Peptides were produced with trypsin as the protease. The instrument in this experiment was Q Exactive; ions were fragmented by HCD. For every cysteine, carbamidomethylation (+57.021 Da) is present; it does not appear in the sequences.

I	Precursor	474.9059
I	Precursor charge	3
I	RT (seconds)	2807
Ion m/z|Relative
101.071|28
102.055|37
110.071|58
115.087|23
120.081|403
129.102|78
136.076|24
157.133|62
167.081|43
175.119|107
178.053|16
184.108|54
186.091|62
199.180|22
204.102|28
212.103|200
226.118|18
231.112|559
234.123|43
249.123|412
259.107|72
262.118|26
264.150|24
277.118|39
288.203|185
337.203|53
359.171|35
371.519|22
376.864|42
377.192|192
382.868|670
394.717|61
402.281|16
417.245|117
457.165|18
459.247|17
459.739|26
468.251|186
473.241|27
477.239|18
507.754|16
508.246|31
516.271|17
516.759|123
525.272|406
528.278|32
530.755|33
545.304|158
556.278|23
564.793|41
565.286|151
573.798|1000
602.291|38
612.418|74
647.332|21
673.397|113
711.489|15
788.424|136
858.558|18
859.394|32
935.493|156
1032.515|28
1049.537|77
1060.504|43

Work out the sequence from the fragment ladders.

The precursor appears at m/z 474.9059 with charge 3+; its neutral mass is 1421.696 Da.

y ladder from the C-terminus, baseline water + proton = 19.018:
y1 175.119: +156.101 = R
y2 288.203: +113.084 = L/I
y3 417.245: +129.042 = E
y4 545.304: +128.059 = Q
y5 673.397: +128.093 = K
y6 788.424: +115.027 = D
y7 935.493: +147.069 = F
y8 1049.537: +114.044 = N
Final y -> MH+: 373.17 = unidentified residues

What the steps support is {373.17}NFDKQELR; they leave the rest open. Any L could be I.

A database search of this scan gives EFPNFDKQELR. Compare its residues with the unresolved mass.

373.17 = EFP (calculated 373.164)
Peptide mass: 1421.694 Da (calculated).

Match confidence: very strong
Labelled peaks:
101.071  Q immonium
102.055  a1
120.081  F immonium
175.119  y1
184.108  int PN-28
212.103  int PN
234.123  int NF-28
249.123  a2
259.107  b2-18
262.118  int NF
264.150  y4-18(2+)
277.118  b2
288.203  y2
337.203  y5(2+)
359.171  int FPN
382.868  y9(3+)
394.717  y6(2+)
417.245  y3
459.247  y7-18(2+)
459.739  y7-17(2+)
468.251  y7(2+)
516.271  y8-18(2+)
516.759  y8-17(2+)
525.272  y8(2+)
528.278  y4-17
545.304  y4
564.793  y9-18(2+)
565.286  y9-17(2+)
573.798  y9(2+)
602.291  int PNFDK
647.332  y10(2+)
673.397  y5
788.424  y6
935.493  y7
1032.515  y8-17
1049.537  y8
Another precursor seems to contribute: AISHEHSPSDLEAHFVPLVKR, 5+, precursor 474.65. Ions: y3 402.281, y5 612.418, y6 711.489, y7 858.558